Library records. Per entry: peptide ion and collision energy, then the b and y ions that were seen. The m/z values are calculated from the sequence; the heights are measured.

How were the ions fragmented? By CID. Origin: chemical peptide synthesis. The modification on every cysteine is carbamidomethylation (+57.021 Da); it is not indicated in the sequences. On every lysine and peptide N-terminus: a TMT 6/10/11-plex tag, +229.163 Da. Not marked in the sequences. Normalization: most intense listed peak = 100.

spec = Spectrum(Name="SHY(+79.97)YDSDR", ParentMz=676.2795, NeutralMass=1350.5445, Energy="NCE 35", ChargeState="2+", moz=np.array([290.146, 317.202, 377.178, 430.681, 449.653, 454.261, 488.194, 492.205, 518.182, 531.710, 589.224, 655.268, 697.291, 860.354, 898.298, 975.381, 1035.357, 1062.413, 1177.440]), relInt=np.array([4, 9, 94, 3, 4, 7, 5, 10, 4, 7, 16, 37, 7, 4, 7, 100, 10, 4, 47]), ion=["y2", "b1", "y3", "b4^2", "y6^2", "b2", "b5^2", "y4", "y7^2", "b6^2", "b7^2", "y5", "b3", "b4", "y6", "b5", "y7", "b6", "b7"])

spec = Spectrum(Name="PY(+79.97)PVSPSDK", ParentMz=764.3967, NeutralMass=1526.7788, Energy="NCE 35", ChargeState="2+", moz=np.array([376.276, 479.774, 491.303, 570.253, 578.335, 601.289, 667.305, 675.387, 766.374, 853.406, 861.488, 950.459, 958.541, 1037.491, 1152.518, 1201.570]), relInt=np.array([92, 2, 14, 45, 6, 18, 4, 76, 1, 7, 4, 6, 57, 1, 100, 16]), ion=["y1", "y7^2", "y2", "b2", "y3", "y8^2", "b3", "y4", "b4", "b5", "y6", "b6", "y7", "b7", "b8", "y8"])

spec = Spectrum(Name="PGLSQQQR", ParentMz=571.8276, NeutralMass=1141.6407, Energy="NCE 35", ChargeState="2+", moz=np.array([175.119, 280.151, 303.178, 323.667, 327.223, 380.209, 384.244, 408.720, 431.236, 497.328, 559.295, 584.361, 646.327, 712.419, 759.411, 816.432, 840.478, 968.536]), relInt=np.array([37, 4, 16, 5, 4, 16, 23, 4, 26, 100, 44, 41, 57, 61, 17, 42, 57, 75]), ion=["y1", "y4^2", "y2", "y5^2", "b1", "y6^2", "b2", "y7^2", "y3", "b3", "y4", "b4", "y5", "b5", "y6", "y7", "b6", "b7"])